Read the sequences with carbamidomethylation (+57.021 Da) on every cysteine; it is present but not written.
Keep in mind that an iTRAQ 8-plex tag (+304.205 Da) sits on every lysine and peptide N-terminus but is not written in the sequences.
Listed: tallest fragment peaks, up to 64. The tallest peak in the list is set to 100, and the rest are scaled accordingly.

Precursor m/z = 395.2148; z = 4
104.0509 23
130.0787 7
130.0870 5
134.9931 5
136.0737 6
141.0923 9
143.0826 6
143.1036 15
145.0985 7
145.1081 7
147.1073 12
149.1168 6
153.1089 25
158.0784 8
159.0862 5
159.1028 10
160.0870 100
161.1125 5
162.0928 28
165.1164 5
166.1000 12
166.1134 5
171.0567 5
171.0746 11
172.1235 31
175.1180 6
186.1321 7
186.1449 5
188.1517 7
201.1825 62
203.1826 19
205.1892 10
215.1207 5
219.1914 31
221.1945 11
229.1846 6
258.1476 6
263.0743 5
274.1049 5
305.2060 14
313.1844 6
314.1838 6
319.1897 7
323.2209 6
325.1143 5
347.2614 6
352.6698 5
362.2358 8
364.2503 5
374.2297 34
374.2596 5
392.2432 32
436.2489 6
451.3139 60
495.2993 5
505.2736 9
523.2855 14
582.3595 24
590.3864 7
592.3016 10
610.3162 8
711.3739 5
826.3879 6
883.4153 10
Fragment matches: 451.3139 = y(1) | 582.3595 = y(2) | 392.2432 = b(1) | 523.2855 = b(2) | 610.3162 = b(3) | 711.3739 = b(4) | 826.3879 = b(5) | 883.4153 = b(6) | 505.2736 = b(2)-18 | 592.3016 = b(3)-18 | 364.2503 = a(1) | 495.2993 = a(2) | 274.1049 = internal TDG | 104.0509 = immonium M
First choice: SMSTDGLMK
Confidence in the match: very high
Other candidates: none found
PTMs: only the fixed ones | Chemical formula: C52[13C]14H116N16[15N]2O21S2 | Error: -7.2 ppm | Explained intensity: 25% | Bonds covered: 8 of 8 | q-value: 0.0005 | From protein: Citrate synthase, mitochondrial (Cs, Q9CZU6) | Position in protein: 451-459 | Order not shown by the fragments: none

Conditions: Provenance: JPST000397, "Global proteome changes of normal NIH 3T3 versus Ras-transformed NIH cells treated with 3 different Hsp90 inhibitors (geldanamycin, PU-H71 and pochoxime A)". The sample analysed here came from Mus musculus. The sample: material: cultured fibroblast cells; time: 24 h treatment; medium: DMEM with 10% fetal bovine serum; mixed in run: normal NIH-3T3 and Ras-transformed NIH-3T3 cells treated with vehicle (DMSO), geldanamycin, PU-H71 or pochoxime A. The proteins underwent trypsin digestion. Mass spectrometer used: TripleTOF 5600.